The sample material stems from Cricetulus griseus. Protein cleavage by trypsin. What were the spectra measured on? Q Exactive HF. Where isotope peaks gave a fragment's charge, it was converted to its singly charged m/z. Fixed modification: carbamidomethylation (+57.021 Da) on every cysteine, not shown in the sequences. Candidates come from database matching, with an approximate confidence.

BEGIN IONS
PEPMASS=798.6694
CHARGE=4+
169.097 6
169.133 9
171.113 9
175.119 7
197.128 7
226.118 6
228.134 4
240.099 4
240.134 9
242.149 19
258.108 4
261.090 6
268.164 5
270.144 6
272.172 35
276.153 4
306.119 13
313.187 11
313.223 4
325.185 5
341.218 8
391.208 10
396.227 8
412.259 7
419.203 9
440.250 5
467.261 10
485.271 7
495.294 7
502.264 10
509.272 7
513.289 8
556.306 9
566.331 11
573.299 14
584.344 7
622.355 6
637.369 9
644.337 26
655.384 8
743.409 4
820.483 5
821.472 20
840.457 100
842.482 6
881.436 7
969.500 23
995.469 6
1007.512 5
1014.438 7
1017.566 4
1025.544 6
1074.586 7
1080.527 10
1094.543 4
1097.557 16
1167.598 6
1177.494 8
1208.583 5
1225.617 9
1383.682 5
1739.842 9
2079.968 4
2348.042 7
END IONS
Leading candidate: AVAVATAAPATPAAISAATTTSAQQEPVAATEPR
Reliability: 99%
Competing matches: none close
Modifications: none
Formula: C136H227N39O49
Error: +0.5 ppm
Residues the ladder does not order: A1-V2, T6-A7, P9-T21, S22-A23, T31-E32
Assignments: 840.457 is y8, 272.172 is y2, 644.337 is y6, 969.500 is y9, 242.149 is b3, 1097.557 is y10, 573.299 is y5, 566.331 is b7-H2O, 502.264 is y4, 1080.527 is y10-NH3, 1225.617 is y11, 1739.842 is y17-H2O, 171.113 is b2, 169.133 is internal PV-CO, 240.134 is internal AAP, 637.369 is b8-H2O, 341.218 is b4, 655.384 is b8, 197.128 is internal PV, 1074.586 is b13-H2O, 175.119 is y1, 509.272 is internal PATPAA, 584.344 is b7, 412.259 is b5, 495.294 is b6-H2O, 270.144 is internal PAT, 169.097 is internal AP, 1383.682 is y13, 1208.583 is y11-NH3, 268.164 is internal PVA, 440.250 is internal PAAIS, 313.223 is a4, 240.099 is internal QE-H2O, 743.409 is y7, 258.108 is internal QE